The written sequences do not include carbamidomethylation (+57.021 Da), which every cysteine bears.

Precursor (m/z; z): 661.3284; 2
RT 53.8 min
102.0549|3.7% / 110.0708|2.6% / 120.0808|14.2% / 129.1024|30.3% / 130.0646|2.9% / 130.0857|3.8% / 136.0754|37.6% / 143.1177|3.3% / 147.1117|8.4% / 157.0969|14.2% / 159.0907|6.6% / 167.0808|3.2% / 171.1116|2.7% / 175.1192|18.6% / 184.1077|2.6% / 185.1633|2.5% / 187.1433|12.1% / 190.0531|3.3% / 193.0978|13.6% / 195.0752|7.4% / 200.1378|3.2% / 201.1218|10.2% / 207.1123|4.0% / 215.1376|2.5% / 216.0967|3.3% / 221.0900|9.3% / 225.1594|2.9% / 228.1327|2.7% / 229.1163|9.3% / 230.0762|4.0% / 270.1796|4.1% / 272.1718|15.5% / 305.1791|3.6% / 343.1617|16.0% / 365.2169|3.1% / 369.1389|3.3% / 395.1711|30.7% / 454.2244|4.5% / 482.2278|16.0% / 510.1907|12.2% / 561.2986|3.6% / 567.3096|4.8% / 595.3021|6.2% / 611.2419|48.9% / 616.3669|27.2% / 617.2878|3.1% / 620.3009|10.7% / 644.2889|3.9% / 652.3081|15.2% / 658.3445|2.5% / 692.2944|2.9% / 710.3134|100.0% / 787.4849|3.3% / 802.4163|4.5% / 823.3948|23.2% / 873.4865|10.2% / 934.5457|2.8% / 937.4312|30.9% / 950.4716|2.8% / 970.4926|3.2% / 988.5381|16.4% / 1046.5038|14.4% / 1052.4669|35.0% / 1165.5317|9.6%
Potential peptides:
- GVLDNIVTDGM(+31.99)R, probability 85%
Calculated monoisotopic mass: 1320.6344 Da; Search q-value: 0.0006; Source protein: Rab-GAP TBC domain-containing protein (SMACR_01360, A0A8S8ZY98); Protein positions: 1058-1069; Species: Sordaria macrospora; Order not shown by the fragments: G1-V2, G10-M11
Assignments:
m/z 129.1024: a2
m/z 157.0969: b2
m/z 175.1192: y1
m/z 200.1378: internal NI-CO
m/z 201.1218: internal VT
m/z 228.1327: internal NI
m/z 229.1163: internal LD
m/z 230.0762: internal DN
m/z 270.1796: b3
m/z 343.1617: internal LDN
m/z 395.1711: y3
m/z 482.2278: b5-NH3
m/z 510.1907: y4
m/z 595.3021: b6-NH3
m/z 611.2419: y5
m/z 652.3081: precursor-H2O++
m/z 692.2944: y6-H2O
m/z 710.3134: y6
m/z 823.3948: y7
m/z 937.4312: y8
m/z 1052.4669: y9
m/z 1165.5317: y10

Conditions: Organism(s): Sordaria macrospora. The sample: strain: R19027 (wild type); genotype: wild type; genome: PRJNA391581; material: mycelium; time: 7 days; medium: BMM liquid medium; method: trypsin digestion, pH 8. Proteolytic enzyme: trypsin.